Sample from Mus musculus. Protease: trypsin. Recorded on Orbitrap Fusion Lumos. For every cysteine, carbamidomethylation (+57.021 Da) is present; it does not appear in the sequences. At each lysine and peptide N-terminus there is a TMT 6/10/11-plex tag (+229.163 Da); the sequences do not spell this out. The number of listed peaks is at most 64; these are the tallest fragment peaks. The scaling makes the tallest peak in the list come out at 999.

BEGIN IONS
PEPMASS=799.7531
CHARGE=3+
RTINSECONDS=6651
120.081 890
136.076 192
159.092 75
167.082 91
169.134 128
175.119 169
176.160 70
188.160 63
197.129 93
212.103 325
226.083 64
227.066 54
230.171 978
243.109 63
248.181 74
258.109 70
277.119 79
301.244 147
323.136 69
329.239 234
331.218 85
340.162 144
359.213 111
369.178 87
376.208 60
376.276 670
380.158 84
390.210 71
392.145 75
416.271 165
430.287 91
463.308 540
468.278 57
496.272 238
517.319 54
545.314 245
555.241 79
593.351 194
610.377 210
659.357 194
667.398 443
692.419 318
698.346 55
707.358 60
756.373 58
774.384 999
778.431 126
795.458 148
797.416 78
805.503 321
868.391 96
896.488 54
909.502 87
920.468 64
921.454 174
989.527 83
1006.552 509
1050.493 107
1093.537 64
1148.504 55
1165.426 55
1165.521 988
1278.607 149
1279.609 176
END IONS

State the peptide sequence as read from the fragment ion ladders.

The 3+ precursor at m/z 799.7531 corresponds to a neutral mass of 2396.237 Da.

From the C-terminus, the y series, with water plus one proton (19.018) as its origin:
y1 376.276: +357.258 = K(+229.16)
y2 463.308: +87.032 = S
y3 610.377: +147.069 = F
y4 667.398: +57.021 = G
y5 795.458: +128.060 = Q
y6 909.502: +114.044 = N
y7 1006.552: +97.050 = P
From the end of the y ladder to the whole peptide (MH+): 1390.69 = a gap that this step does not resolve

b ions in order from the N-terminus, measured from a proton (1.007):
b1 329.239: +328.232 = V with the terminal +229.16
b2 416.271: +87.032 = S
b3 545.314: +129.043 = E
b4 659.357: +114.043 = N
b5 774.384: +115.027 = D
b6 921.454: +147.070 = F
b7 1050.493: +129.039 = E
b8 1165.521: +115.028 = D
b9 1278.607: +113.086 = L/I

Joining the ladders at b 1278.607 and y 1006.552: 113.09 = L/I

Match = VSENDFEDLLPNQGFSK, mass (calc.) = 2396.227 Da. These steps cannot tell L from I.

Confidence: 0.99
Peaks accounted for: 376.28 (y1), 463.31 (y2), 610.38 (y3), 667.40 (y4), 795.46 (y5), 909.50 (y6), 1006.55 (y7), 329.24 (b1), 416.27 (b2), 545.31 (b3), 659.36 (b4), 774.38 (b5), 921.45 (b6), 1050.49 (b7), 1165.52 (b8), 1278.61 (b9), 593.35 (y3-17), 778.43 (y5-17), 989.53 (y7-17), 756.37 (b5-18), 1148.50 (b8-17), 301.24 (a1), 517.32 (a3), 212.10 (int PN), 243.11 (int NQ), 277.12 (int FE), 340.16 (int PNQ), 392.15 (int DFE), 120.08 (imm F), 230.17 (cleaved tag), 1279.61 (b9 M+1)
Further peaks fit a co-eluting peptide: TVYVLPVGDADAAVVATTSYR/3 at m/z 799.77, with 175.12 (y1), 430.29 (b2), 692.42 (b4), 698.35 (y6), 797.42 (y7), 805.50 (b5), 896.49 (y8)